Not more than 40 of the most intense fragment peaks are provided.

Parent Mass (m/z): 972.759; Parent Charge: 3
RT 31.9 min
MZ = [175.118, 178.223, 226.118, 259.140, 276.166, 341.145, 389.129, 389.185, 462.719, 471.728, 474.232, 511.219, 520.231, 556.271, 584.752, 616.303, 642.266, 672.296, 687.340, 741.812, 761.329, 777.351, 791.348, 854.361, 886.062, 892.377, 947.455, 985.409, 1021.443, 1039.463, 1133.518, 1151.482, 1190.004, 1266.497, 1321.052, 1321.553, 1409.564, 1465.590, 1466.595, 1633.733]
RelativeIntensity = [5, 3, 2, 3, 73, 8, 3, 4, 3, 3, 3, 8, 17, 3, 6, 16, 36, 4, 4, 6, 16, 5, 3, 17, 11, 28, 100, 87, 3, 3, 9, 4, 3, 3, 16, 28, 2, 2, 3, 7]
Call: FDADRYRDEDAAGVSDADPYAPGADTR
How sure: probable
Lower-ranked matches: nothing close
Modifications: none
Chemical formula: C122H178N36O48
Share of listed intensity explained: 85%
Bonds covered: 12 of 26
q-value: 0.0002
Precursor neutral mass: 2915.255 Da
Residues the ladder does not order: F1-R7, A11-G13, S15-D16, A17-D18, P19-Y20, P22-D25
Fragment matches: 175.118 y1, 276.166 y2, 616.303 y6, 687.340 y7, 947.455 y9, 474.232 y9^2+, 1133.518 y11, 1633.733 y17, 462.719 b7^2+, 1039.463 b8, 520.231 b8^2+, 584.752 b9^2+, 642.266 b10^2+, 741.812 b13^2+, 791.348 b14^2+, 892.377 b16^2+, 985.409 b18^2+, 1321.052 b25^2+, 259.140 y2-17, 1021.443 b8-18, 1266.497 b10-17, 1465.590 b13-17, 226.118 internal APG, 341.145 internal PGAD, 389.129 internal SDAD, 1321.553 b25^2+ isotope, 1466.595 b13-17 isotope

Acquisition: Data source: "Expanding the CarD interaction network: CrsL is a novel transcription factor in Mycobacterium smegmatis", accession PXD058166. Organism of origin: Mycolicibacterium smegmatis. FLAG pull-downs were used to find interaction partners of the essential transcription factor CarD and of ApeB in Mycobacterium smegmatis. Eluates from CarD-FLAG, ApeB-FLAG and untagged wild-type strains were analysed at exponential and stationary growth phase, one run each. Experimental condition: material: cells; genotype: wild type (untagged); time: stationary phase (24 h); medium: Middlebrook 7H9 with 0.2% glycerol and 0.05% Tween 80; extract: anti-FLAG immunoprecipitation eluate. The protease here was trypsin. The measurements used Orbitrap Fusion Lumos as the mass spectrometer and HCD for fragmentation.